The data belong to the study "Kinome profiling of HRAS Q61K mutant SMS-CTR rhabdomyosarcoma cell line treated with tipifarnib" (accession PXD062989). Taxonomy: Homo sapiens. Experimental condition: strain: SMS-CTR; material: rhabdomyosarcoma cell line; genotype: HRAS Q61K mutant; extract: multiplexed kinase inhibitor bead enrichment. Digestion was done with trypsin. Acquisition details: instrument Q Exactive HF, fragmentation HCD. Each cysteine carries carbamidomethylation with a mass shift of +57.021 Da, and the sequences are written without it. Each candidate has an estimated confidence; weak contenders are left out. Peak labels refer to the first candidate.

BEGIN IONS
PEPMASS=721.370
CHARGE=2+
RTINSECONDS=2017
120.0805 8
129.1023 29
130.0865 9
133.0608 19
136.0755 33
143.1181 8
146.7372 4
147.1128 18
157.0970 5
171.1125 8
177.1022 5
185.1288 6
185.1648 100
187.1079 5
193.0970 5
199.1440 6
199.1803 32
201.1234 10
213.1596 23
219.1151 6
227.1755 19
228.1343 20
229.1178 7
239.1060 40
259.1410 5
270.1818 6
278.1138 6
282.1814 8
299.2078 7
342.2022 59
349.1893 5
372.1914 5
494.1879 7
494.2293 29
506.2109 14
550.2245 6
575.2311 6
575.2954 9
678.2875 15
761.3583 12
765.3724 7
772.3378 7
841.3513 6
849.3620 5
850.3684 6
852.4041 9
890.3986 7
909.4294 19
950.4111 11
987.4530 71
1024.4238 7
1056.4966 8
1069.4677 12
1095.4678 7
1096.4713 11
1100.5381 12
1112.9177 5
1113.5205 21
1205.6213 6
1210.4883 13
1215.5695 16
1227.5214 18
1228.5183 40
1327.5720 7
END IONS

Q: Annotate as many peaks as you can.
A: 147.11 (y(1)) | 575.30 (y(4)) | 761.36 (y(6)) | 890.40 (y(7)) | 987.45 (y(8)) | 494.23 (y(8)^2) | 1100.54 (y(9)) | 1215.57 (y(10)) | 227.18 (b(2)) | 342.20 (b(3)) | 129.10 (y(1)-H2O) | 130.09 (y(1)-NH3) | 199.18 (a(2)) | 550.22 (int(PEGEH)) | 678.29 (int(PEGEHQ)) | 136.08 (immonium Y)

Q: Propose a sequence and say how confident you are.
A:
#1 ILDLPEGEHQYK (99%)

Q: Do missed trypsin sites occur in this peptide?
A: None.